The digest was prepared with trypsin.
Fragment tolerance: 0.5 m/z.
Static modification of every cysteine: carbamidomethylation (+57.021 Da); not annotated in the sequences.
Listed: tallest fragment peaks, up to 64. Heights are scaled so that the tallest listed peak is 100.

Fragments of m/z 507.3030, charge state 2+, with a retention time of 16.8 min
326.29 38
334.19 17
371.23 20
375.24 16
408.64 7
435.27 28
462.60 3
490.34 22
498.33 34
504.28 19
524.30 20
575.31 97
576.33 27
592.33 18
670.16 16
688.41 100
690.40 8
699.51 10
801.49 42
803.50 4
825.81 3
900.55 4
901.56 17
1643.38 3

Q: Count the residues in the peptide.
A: 9 amino acid residues.

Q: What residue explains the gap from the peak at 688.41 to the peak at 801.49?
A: Observed 113.08, residue mass 113.08, matched to leucine or isoleucine (L/I).

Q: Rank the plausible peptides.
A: LVLLAEAER, secure, 99%

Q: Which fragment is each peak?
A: 326.29: b3, 375.24: y3, 498.33: precursor-18^2, 504.28: y4, 575.31: y5, 576.33: y5 13C, 688.41: y6, 801.49: y7, 900.55: y8